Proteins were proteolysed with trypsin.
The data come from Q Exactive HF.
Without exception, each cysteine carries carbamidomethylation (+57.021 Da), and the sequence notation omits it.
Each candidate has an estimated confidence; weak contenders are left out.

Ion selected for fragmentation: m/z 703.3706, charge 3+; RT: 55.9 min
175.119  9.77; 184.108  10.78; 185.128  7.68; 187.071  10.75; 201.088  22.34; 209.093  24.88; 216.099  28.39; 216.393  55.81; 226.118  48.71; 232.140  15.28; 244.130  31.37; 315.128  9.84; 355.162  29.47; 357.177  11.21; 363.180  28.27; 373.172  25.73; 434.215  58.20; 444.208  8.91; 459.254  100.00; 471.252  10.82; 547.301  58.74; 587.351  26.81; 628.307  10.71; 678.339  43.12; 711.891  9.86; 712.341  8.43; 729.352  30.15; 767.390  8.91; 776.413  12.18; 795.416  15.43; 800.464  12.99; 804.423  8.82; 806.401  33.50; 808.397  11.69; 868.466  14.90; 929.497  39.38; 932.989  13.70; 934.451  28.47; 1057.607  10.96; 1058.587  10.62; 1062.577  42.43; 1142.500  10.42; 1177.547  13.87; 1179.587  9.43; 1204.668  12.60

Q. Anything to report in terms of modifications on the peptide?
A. No modifications to list.

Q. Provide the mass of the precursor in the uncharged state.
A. Result 2107.090 Da; calc: (m/z − 1.00728) × 3.

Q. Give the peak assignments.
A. 459.254 y4, 587.351 y5, 800.464 y7, 929.497 y8, 1057.607 y9, 1204.668 y10, 711.891 y12(2+), 776.413 y13(2+), 868.466 y15(2+), 932.989 y16(2+), 244.130 b2, 373.172 b3, 444.208 b4, 1179.587 b10, 226.118 b2-18, 355.162 b3-18, 471.252 internal-KENV

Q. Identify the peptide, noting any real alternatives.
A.
- DKEALEAFFKENVKPNTK, high

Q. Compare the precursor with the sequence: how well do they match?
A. That is an error of -2.4 ppm, since the calculated m/z is 703.3723.